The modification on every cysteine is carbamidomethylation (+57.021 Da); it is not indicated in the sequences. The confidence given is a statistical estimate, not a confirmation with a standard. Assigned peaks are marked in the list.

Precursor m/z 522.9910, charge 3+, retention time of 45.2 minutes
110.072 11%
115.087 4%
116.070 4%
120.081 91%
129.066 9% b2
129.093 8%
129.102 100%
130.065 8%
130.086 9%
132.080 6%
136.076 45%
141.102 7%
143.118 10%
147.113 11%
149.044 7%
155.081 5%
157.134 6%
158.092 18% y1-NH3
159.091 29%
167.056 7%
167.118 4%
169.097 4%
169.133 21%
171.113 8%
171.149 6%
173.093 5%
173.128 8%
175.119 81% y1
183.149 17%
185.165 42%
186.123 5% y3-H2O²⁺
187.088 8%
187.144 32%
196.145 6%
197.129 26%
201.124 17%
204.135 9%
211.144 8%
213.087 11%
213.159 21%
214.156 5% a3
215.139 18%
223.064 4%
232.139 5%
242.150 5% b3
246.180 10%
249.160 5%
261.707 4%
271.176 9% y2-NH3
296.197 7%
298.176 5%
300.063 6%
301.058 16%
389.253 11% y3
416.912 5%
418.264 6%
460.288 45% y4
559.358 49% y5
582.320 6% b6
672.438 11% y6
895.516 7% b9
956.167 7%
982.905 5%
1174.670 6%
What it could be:
1. AGLKPDITVIVATIR, probability 99%
Formula: C71H127N19O20 | Monoisotopic mass: 1565.9505 Da | Error: +0.4 ppm | Residues whose order the peaks leave open: A1-G2, K4-D6, I7-V9, T13-I14

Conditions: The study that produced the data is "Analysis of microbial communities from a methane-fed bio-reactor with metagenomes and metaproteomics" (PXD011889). Microbial communities from a methane-fed bioreactor using selenate as the electron acceptor were studied to link community members to methane oxidation and selenate reduction. Metagenomes from biological replicates served as the protein database for metaproteomic detection of expressed proteins. Experimental condition: organism: bioreactor microbial community (Methylocystis, Pseudoxanthomonas, Meiothermus); treatment: methane with selenate as electron acceptor. Cleavage enzyme: trypsin. MS/MS on Q Exactive Plus, fragmentation by HCD.